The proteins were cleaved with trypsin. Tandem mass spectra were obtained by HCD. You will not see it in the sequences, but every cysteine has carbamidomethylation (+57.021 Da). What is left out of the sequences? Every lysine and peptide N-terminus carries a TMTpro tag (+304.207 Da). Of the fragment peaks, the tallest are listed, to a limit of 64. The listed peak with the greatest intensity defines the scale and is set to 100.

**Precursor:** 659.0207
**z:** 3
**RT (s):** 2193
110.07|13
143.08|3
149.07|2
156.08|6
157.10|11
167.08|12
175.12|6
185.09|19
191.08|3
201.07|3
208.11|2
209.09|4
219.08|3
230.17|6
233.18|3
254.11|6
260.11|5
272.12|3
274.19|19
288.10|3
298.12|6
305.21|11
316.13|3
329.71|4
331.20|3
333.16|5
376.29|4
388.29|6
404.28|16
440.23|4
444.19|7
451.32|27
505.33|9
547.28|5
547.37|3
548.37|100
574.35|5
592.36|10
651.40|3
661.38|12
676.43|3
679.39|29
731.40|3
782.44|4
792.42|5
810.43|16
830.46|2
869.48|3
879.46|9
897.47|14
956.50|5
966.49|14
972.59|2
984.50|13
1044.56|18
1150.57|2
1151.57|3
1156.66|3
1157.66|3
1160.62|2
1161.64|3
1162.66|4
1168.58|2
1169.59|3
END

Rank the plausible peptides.
VTSSMSSPSMQPK (confidence 99%)

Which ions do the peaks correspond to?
{"157.10": "int(SP-CO)", "167.08": "int(SP-H2O)", "185.09": "int(SP)", "191.08": "int(SM-CO)", "201.07": "int(SM-H2O)", "219.08": "int(SM)", "254.11": "int(SSP-H2O)", "260.11": "int(MQ)", "272.12": "int(SSP)", "298.12": "int(PSM-H2O)", "305.21": "whole tag", "316.13": "int(PSM)", "376.29": "a1", "404.28": "b1", "444.19": "int(PSMQ)", "451.32": "y1", "505.33": "b2", "548.37": "y2", "574.35": "b3-H2O", "592.36": "b3", "651.40": "a4", "661.38": "b4-H2O", "676.43": "y3", "679.39": "b4", "782.44": "a5", "792.42": "b5-H2O", "810.43": "b5", "869.48": "a6", "879.46": "b6-H2O", "897.47": "b6", "956.50": "a7", "966.49": "b7-H2O", "984.50": "b7", "1150.57": "b9-H2O", "1151.57": "b9-H2O M+1", "1168.58": "b9", "1169.59": "b9 M+1"}

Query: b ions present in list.
b1, b2, b3, b4, b5, b6, b7 and b9.